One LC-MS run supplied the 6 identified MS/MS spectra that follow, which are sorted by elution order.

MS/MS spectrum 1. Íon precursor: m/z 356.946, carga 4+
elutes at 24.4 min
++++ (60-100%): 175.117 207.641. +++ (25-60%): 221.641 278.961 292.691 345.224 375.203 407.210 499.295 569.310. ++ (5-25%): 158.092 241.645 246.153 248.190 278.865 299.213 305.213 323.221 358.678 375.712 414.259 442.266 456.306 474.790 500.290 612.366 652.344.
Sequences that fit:
* [TMTpro]-HGIPM[Oxidation]SHVAR [99%]
Peak labels: 175.12 is y1; 246.15 is y2; 345.22 is y3; 241.65 is y4 2+; 569.31 is y5; 358.68 is y6 2+; 407.21 is y7 2+; 442.27 is b1; 221.64 is b1 2+; 499.30 is b2; 158.09 is y1-NH3; 375.20 is y7-CH4SO 2+; 305.21 is cleaved tag

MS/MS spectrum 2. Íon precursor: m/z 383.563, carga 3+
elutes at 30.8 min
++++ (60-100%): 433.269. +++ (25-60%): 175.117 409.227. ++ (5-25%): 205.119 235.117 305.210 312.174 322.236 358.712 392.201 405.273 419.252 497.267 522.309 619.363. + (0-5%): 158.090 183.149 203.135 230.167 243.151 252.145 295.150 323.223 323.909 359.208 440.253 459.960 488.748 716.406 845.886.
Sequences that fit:
* [TMTpro]-QPPLPHR [99%]
Peak labels: 175.12 is y1; 312.17 is y2; 409.23 is y3; 205.12 is y3 2+; 522.31 is y4; 619.36 is y5; 716.41 is y6; 358.71 is y6 2+; 433.27 is b1; 158.09 is y1-NH3; 295.15 is y2-NH3; 392.20 is y3-NH3; 405.27 is a1; 235.12 is internal PH; 305.21 is cleaved tag

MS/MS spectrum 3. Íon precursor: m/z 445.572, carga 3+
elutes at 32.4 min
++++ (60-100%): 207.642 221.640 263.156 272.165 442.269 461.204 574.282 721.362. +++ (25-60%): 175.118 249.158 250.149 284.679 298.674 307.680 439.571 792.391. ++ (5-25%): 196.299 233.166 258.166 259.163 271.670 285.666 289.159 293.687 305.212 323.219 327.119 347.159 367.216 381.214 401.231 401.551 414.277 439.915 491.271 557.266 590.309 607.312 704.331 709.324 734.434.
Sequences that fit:
* [TMTpro]-HTAFIGDRN [99%]
Peak labels: 289.16 is y2; 461.20 is y4; 574.28 is y5; 721.36 is y6; 792.39 is y7; 442.27 is b1; 221.64 is b1 2+; 272.17 is b2 2+; 307.68 is b3 2+; 381.21 is b4 2+; 557.27 is y5-NH3; 704.33 is y6-NH3; 263.16 is b2-H2O 2+; 298.67 is b3-H2O 2+; 414.28 is a1; 439.57 is parent-H2O 3+; 305.21 is cleaved tag

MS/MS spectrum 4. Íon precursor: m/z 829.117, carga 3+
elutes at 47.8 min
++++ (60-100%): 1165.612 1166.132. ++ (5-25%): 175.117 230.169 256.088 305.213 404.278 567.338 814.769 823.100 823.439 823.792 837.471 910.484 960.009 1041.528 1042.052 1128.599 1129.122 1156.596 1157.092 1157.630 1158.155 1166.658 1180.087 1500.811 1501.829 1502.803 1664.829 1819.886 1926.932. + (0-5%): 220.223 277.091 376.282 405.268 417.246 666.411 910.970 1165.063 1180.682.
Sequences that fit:
* [TMTpro]-VYVGNLGNNGNK[TMTpro]TELER [90%]
Peak labels: 175.12 is y1; 417.25 is y3; 910.48 is y14 2+; 960.01 is y15 2+; 1041.53 is y16 2+; 404.28 is b1; 567.34 is b2; 666.41 is b3; 837.47 is b5; 376.28 is a1; 823.10 is parent-H2O 3+; 823.44 is parent-NH3 3+; 305.21 is cleaved tag

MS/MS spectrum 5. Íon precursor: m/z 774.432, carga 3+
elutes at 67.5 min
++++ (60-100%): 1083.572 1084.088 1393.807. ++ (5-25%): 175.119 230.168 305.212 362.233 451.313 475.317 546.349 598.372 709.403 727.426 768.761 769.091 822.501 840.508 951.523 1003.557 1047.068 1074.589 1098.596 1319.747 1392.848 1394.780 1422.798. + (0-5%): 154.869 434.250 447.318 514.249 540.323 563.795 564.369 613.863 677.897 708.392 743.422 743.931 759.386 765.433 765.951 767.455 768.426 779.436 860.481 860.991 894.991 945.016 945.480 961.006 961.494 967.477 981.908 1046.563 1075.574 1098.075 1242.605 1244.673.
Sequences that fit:
* [TMTpro]-EVNK[TMTpro]FQMAYSNLLR [90%]
Peak labels: 175.12 is y1; 765.43 is y6; 894.99 is y12 2+; 434.25 is b1; 613.86 is b5 2+; 677.90 is b6 2+; 743.42 is b7 2+; 860.48 is b9 2+; 961.01 is b11 2+; 768.43 is parent-H2O 3+; 768.76 is parent-NH3 3+; 305.21 is cleaved tag; 769.09 is parent-NH3 3+ 13C

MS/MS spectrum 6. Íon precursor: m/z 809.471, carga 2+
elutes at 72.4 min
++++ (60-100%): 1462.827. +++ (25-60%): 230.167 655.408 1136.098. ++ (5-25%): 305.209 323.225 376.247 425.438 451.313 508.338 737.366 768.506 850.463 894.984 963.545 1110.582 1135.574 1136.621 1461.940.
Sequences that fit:
* [TMTpro]-ATEMLIFGK[TMTpro] [99%]
Peak labels: 451.31 is y1; 508.34 is y2; 655.41 is y3; 768.51 is y4; 376.25 is b1; 737.37 is b4; 850.46 is b5; 963.55 is b6

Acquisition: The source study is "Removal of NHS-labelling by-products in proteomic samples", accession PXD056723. Species in the dataset: Homo sapiens and Bos taurus. Sample conditions: strain: Expi293; material: cell line tryptic peptides; treatment: Tris quench. The proteins had been digested by trypsin. The peptide ions were fragmented by HCD; the mass spectrometer was Orbitrap Ascend.